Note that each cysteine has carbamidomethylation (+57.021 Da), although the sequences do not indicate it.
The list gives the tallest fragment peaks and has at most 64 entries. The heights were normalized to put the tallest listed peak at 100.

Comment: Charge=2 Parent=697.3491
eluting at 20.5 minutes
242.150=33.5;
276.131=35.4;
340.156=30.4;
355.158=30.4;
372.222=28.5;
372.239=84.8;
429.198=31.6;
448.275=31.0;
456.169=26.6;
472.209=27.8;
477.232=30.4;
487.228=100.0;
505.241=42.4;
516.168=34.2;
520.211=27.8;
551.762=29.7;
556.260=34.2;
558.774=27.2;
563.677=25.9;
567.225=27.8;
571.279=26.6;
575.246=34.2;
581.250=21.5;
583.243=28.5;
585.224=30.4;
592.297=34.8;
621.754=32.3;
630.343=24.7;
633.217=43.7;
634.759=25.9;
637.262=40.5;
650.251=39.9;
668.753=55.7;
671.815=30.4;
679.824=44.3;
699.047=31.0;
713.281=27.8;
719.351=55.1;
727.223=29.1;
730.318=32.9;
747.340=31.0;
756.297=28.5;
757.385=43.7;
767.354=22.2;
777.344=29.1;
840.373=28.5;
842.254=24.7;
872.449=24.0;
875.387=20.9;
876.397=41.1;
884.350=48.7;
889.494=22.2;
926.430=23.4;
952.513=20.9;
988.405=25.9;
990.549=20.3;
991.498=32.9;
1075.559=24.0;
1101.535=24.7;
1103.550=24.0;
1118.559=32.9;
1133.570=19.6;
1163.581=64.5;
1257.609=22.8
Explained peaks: {"b2": 276.13, "y3": 372.22, "b4-H2O": 487.23, "b4": 505.24, "b6-NH3": 730.32, "b6": 747.34, "b7": 875.39, "y9-NH3": 1101.54, "y9": 1118.56}
Top candidate: FQQTNQQFPQK [high]
PTMs: none | Elemental formula: C62H92N18O19 | Calculated mass: 1392.6786 Da | Share of listed intensity explained: 16% | Bonds covered: 5 of 10 | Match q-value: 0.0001 | Order not shown by the fragments: F1-Q2, Q3-T4, N5-Q6, P9-K11

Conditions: Proteins were cut into peptides with trypsin. These spectra were measured on timsTOF Pro.